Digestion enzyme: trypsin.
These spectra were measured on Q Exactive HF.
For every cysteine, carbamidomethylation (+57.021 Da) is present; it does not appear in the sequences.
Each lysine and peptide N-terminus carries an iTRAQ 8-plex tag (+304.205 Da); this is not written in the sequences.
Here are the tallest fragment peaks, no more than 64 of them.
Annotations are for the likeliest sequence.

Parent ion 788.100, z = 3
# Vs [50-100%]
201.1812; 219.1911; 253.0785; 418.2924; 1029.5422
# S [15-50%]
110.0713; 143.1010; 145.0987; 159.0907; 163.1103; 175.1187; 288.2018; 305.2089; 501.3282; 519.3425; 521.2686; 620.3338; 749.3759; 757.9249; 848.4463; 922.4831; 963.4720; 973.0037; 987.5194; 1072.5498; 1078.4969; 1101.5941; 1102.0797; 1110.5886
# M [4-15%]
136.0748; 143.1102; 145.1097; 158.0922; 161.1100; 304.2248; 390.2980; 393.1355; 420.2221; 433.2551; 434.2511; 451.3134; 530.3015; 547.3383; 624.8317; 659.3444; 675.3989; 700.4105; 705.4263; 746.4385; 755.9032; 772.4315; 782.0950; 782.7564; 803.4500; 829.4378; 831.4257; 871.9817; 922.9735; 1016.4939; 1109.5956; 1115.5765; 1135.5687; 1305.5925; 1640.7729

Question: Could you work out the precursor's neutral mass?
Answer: Take the m/z, subtract 1.00728, multiply what remains by 3, and you get 2361.278 Da.

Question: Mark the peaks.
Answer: 418.2924 (b1); 848.4463 (y8); 963.4720 (y9); 175.1187 (y1); 757.9249 (b7++); 973.0037 (y14++); 1078.4969 (y10); 620.3338 (y6); 749.3759 (y7); 519.3425 (b2); 159.0907 (W immonium); 501.3282 (b2-H2O); 521.2686 (y5); 922.4831 (y13++); 700.4105 (b6++); 705.4263 (b3); 871.9817 (b9++); 390.2980 (a1); 829.4378 (y12++); 158.0922 (y1-NH3); 831.4257 (y8-NH3); 420.2221 (y4); 755.9032 (y11++); 782.0950 (precursor-H2O+++)

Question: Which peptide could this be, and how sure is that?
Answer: LTWFKDDVEVTSTGR (almost certain)

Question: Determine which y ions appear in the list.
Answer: y1, y4, y5, y6, y7, y8, y9, y10, y11, y12, y13 and y14.

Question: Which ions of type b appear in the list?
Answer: b1, b2, b3, b6, b7 and b9.